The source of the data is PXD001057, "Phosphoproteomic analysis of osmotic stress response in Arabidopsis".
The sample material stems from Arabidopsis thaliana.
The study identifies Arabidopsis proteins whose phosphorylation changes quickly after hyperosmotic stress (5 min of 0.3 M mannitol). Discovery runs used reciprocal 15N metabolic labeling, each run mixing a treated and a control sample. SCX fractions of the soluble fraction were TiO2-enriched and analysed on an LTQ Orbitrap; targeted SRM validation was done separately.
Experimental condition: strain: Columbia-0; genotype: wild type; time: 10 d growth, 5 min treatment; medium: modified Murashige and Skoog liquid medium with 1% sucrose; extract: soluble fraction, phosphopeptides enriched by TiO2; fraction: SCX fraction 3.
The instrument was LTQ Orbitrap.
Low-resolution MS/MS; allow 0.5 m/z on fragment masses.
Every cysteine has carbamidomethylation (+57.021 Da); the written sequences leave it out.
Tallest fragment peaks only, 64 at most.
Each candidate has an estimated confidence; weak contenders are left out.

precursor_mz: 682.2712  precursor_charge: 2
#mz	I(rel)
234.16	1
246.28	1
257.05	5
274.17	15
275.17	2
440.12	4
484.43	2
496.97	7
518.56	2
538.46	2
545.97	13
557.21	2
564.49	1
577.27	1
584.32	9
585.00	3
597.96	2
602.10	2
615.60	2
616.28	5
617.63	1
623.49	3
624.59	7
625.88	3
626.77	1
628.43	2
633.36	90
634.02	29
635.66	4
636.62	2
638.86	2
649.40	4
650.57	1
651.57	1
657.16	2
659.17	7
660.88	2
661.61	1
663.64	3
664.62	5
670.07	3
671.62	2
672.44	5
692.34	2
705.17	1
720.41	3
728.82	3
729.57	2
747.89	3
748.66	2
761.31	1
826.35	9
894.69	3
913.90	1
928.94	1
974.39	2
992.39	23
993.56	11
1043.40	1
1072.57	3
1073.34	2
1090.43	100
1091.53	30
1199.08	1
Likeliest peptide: LCPS(ph)PLS(ph)QSSK
Chance of being right: 65%
Other candidates: LCPS(ph)PLSQS(ph)SK (prob. 30%); LCPS(ph)PLSQSS(ph)K (prob. 5%)
Too few site-determining ions to place the modification firmly.
From protein: Protein IQ-DOMAIN 14 (IQD14, Q8LPG9) | Taxon: Arabidopsis thaliana
Peak assignments, assuming the first:
274.17 → b2
440.12 → b4-H3PO4
545.97 → y9 2+
616.28 → y5
625.88 → y10 2+
633.36 → parent-H3PO4 2+
720.41 → a6
826.35 → y7
992.39 → y9-H3PO4
1072.57 → y9-H2O
1090.43 → y9
1091.53 → y9 isotope